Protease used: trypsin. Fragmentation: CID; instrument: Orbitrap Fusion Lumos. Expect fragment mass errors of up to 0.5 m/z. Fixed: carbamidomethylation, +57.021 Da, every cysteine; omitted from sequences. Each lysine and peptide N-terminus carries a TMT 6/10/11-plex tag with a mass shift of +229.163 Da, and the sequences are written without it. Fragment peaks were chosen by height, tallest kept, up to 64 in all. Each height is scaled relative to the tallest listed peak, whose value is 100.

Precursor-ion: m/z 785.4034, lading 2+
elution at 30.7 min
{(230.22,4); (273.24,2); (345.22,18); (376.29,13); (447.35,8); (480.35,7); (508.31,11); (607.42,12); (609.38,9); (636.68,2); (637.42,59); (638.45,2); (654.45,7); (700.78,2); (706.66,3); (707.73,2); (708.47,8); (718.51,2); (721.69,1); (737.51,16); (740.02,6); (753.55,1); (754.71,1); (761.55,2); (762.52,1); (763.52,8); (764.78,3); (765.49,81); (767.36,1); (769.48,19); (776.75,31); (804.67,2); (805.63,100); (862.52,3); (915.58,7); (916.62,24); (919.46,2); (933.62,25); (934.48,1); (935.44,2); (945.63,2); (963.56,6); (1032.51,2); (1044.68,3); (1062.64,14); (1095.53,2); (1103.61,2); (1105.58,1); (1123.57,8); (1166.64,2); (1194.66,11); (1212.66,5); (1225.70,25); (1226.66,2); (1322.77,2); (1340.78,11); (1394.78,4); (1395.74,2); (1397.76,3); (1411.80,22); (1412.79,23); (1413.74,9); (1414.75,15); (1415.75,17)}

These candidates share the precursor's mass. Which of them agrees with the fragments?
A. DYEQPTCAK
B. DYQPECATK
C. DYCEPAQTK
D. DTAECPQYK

Best fit: A
Per candidate, the matched b and y ions number 16 for A, 10 for B, 6 for C and 5 for D.

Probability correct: 99%
Annotated peaks:
y1+ +K 376.29
y2+ +A 447.35
y3+ +C 607.42
y4+ +T 708.47
y5+ +P 805.63
y6+ +Q 933.62
y7+ +E 1062.64
y8+ +Y 1225.70
b1+ +D 345.22
b2+ +Y 508.31
b3+ +E 637.42
b4+ +Q 765.49
b5+ +P 862.52
b6+ +T 963.56
b7+ +C 1123.57
b8+ +A 1194.66
y6-H2O+ 915.58
y6-NH3+ 916.62
y7-H2O+ 1044.68
b7-H2O+ 1105.58
a2+ 480.35
a3+ 609.38
a4+ 737.51
a7+ 1095.53
precursor-H2O++ 776.75
b3+ isotope 638.45
y6+ isotope 934.48
y8+ isotope 1226.66